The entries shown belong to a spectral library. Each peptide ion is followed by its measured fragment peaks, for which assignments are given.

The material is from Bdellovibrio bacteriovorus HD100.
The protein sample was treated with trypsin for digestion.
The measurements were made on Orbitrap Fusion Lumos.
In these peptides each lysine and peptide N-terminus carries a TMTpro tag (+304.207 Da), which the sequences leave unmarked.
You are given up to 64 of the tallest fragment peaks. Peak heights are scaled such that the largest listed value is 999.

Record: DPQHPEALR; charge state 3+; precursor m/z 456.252
110.07	539	immonium H
226.12	75	PQ internal
226.81	139	?
226.83	757	?
278.19	91	?
298.14	94	PEA internal
305.21	91	cleaved tag
310.21	62	?
323.23	63	?
359.24	87	y3
361.70	184	y6++
397.08	57	?
397.37	65	?
420.24	814	b1
451.32	159	?
488.28	200	y4
534.32	157	?
567.32	85	y5-H2O
568.31	68	y5-NH3
585.33	999	y5
614.68	62	?
617.36	183	a3
645.35	397	b3
722.40	199	y6
947.51	84	y8
1155.95	80	?
1402.36	67	?
How sure: confident, 99%

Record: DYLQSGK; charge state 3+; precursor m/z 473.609
136.08	56	immonium Y
226.16	38	y1++
226.81	63	?
226.83	71	?
230.17	37	?
254.67	27	y2++
298.19	10	y3++
305.21	67	cleaved tag
344.21	12	?
344.70	19	?
353.21	75	y4-H2O++
388.29	37	?
419.24	21	?
420.24	621	b1
451.32	180	y1
508.34	305	y2
555.31	214	a2
577.36	22	y3-H2O
582.30	47	?
583.30	999	b2
595.37	388	y3
605.35	16	?
644.37	18	?
668.39	104	a3
688.39	27	?
695.39	17	?
696.39	285	b3
705.42	16	y4-H2O
706.40	98	y4-NH3
713.41	26	?
723.43	37	y4
824.45	30	b4
915.53	12	?
How sure: confident, 99%

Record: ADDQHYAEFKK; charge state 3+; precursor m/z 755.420
226.81	412	?
226.83	745	?
230.17	314	?
247.96	99	?
266.13	116	?
279.38	107	?
305.21	150	cleaved tag
323.23	92	?
362.61	89	?
388.29	135	?
436.22	225	b5++
451.32	393	y1
491.28	162	b2
503.75	107	?
518.52	96	?
520.90	101	?
580.37	92	y4++
606.31	606	b3
640.40	101	?
697.42	146	y6++
723.41	916	?
734.36	335	b4
745.25	150	?
821.97	122	?
830.48	163	?
871.42	225	b5
883.62	129	y2
887.49	113	y9++
930.46	124	?
996.46	105	?
1034.49	160	b6
1052.06	250	?
1052.56	999	?
1054.57	401	?
1055.06	781	?
1159.74	139	y4
1230.75	163	?
1284.67	114	?
1285.67	180	?
1290.70	137	?
1394.84	149	?
1942.97	262	?
1952.02	135	?
1953.01	282	?
1956.02	151	?
1956.99	151	?
How sure: confident, 99%

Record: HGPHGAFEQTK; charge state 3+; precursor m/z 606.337
110.07	77	immonium H
120.08	47	immonium F
207.12	54	?
223.08	33	?
226.82	125	?
226.83	38	?
233.19	44	?
250.15	100	b2++
274.13	39	?
277.12	30	FE internal
292.14	46	GPH internal
298.68	94	b3++
305.22	77	cleaved tag
344.21	102	?
353.21	596	?
367.21	437	b4++
381.72	122	?
395.22	46	?
395.72	999	b5++
414.28	91	a1
417.24	345	?
431.24	731	b6++
442.28	258	b1
451.32	296	y1
490.77	246	?
499.30	449	b2
504.77	234	b7++
552.37	399	y2
555.30	47	?
569.29	246	b8++
577.81	59	?
596.35	44	b3
600.33	45	parent-H2O+++
611.33	54	y8++
633.32	90	b9++
663.40	131	y3-NH3
674.84	51	b10-H2O++
680.43	216	y3
688.37	74	y10++
700.33	39	?
705.41	56	a4
733.41	110	b4
756.90	40	?
790.43	52	b5
791.46	63	y4-H2O
792.92	30	?
809.47	227	y4
819.43	63	?
819.92	80	?
828.43	311	?
831.44	95	?
847.40	34	?
861.47	56	b6
923.46	37	?
956.54	162	y5
976.44	50	?
1008.53	29	b7
1027.58	48	y6
1084.60	144	y7
1137.58	50	b8
1214.59	43	?
1477.70	38	?
1494.72	140	?
1506.76	44	?
How sure: confident, 99%